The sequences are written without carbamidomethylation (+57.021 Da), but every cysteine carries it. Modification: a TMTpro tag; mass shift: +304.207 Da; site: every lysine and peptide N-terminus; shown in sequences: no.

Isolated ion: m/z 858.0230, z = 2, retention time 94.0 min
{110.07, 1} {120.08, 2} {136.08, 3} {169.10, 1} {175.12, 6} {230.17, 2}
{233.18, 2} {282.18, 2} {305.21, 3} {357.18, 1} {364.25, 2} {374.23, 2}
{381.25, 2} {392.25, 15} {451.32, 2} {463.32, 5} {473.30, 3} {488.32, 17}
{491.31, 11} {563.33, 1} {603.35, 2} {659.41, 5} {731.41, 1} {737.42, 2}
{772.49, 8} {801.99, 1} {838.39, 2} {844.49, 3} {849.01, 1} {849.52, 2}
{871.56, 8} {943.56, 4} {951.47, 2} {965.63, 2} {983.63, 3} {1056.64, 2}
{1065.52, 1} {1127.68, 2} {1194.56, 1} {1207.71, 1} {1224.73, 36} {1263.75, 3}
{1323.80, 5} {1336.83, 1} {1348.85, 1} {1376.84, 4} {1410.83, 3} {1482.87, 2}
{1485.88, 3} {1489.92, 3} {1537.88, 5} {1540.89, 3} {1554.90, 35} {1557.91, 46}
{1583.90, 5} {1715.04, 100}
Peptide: SVPAIVLQDLSLR, confident
Monoisotopic mass: 1714.0314 Da | Error: +0.1 ppm | Cleavages seen: 10 of 12 | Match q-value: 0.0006 | Protein match: Synaptotagmin-12 (Syt12, P97610) | Protein's organism: Rattus norvegicus | Measured neutral mass: 1714.031 Da | Peptide ends: one end was not made by the enzyme
Ion assignments:
175.12  y1
282.18  int(PAI)
305.21  intact tag
357.18  int(LQD)
364.25  a1
381.25  int(VPAI)
392.25  b1
463.32  a2
473.30  b2-H2O
488.32  y4
491.31  b2
603.35  y5
659.41  b4
731.41  y6
772.49  b5
844.49  y7
849.01  precursor-H2O²⁺
849.52  precursor-H2O²⁺ iso1
871.56  b6
943.56  y8
1056.64  y9
1127.68  y10
1207.71  y11-NH3
1224.73  y11
1323.80  y12
1715.04  precursor

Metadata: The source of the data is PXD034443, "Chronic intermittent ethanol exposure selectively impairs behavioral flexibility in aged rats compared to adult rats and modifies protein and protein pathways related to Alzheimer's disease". Biological source: Rattus norvegicus. Proteins were subjected to digestion with trypsin. The instrument used was Q Exactive HF.